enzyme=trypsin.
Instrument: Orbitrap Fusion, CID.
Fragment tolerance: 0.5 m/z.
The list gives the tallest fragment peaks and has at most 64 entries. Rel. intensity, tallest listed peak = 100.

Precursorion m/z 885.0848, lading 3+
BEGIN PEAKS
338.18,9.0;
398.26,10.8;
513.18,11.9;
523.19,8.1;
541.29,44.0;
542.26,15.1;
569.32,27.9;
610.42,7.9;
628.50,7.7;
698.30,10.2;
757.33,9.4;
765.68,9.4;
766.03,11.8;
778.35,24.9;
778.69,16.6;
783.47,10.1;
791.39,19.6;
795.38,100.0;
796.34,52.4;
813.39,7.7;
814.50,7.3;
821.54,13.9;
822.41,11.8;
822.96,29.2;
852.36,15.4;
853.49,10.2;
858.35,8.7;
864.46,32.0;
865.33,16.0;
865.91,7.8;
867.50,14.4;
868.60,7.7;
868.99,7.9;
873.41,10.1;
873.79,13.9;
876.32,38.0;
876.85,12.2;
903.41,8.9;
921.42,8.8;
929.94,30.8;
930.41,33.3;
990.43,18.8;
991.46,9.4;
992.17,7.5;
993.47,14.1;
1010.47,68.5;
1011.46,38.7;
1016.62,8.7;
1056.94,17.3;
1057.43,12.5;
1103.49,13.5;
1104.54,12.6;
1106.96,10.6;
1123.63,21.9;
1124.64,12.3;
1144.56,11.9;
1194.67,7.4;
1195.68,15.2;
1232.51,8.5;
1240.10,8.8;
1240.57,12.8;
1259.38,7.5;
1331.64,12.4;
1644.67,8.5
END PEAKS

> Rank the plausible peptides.
PSSLGVSPSKDFEQALQSPEC[+57.0215]AYR
Confidence: 99%
Competing matches: nothing close

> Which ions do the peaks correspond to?
338.18: y2; 398.26: y6^2; 541.29: b6; 542.26: b6+i; 569.32: y4; 610.42: b7-18; 628.50: b7; 698.30: y5; 766.03: b15^2; 778.35: y6-17; 795.38: y6; 796.34: y6+i; 813.39: b16-18^2; 921.42: y15^2; 930.41: b18^2; 993.47: y8-17; 1010.47: y8; 1011.46: y8+i; 1056.94: y18^2; 1106.96: y19^2; 1123.63: y9; 1124.64: y9+i; 1194.67: y10; 1240.57: b23^2; 1331.64: b13